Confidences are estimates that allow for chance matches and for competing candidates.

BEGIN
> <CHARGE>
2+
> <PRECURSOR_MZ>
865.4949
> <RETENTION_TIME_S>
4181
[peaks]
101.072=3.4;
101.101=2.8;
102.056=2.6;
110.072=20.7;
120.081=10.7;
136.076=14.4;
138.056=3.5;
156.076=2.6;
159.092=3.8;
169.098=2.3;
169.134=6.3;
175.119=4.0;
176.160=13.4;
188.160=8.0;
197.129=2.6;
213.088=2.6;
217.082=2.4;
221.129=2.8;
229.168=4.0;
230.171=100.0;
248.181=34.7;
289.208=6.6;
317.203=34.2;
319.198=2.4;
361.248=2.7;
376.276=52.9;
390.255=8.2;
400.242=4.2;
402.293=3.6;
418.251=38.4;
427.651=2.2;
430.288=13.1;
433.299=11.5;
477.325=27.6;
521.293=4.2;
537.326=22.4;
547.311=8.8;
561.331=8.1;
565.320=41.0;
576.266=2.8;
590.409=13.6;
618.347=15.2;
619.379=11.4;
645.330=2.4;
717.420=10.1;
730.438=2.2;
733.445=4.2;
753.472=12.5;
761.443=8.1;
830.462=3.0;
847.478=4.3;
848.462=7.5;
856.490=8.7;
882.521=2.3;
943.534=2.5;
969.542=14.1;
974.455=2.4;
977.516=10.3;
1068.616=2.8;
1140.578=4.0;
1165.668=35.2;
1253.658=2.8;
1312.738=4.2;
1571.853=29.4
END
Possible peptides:
1. (tmt)-STFPVSEYLTK(tmt), probability 0.99
Share of listed intensity explained: 68%
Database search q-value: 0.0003
Protein's organism: Oreochromis niloticus
Measured neutral mass: 1728.975 Da
Order not shown by the fragments: none
What each peak is:
376.276  y1
477.325  y2
590.409  y3
753.472  y4
882.521  y5
969.542  y6
1068.616  y7
1165.668  y8
1312.738  y9
317.203  b1
418.251  b2
565.320  b3
761.443  b5
977.516  b7
1140.578  b8
1253.658  b9
400.242  b2-18
547.311  b3-18
830.462  b6-18
289.208  a1
390.255  a2
537.326  a3
733.445  a5
856.490  precursor-18(2+)
169.134  internal PV-28
197.129  internal PV
217.082  internal SE
576.266  internal PVSEY
102.056  immonium E
120.081  immonium F
136.076  immonium Y
230.171  tag ion

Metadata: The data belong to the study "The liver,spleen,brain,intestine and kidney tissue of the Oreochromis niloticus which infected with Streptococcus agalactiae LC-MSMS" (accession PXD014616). Sample from Oreochromis niloticus niloticus. Experimental condition: fraction: 5. Protein digestion was performed with trypsin. Tandem mass spectra were obtained on Q Exactive by means of HCD fragmentation.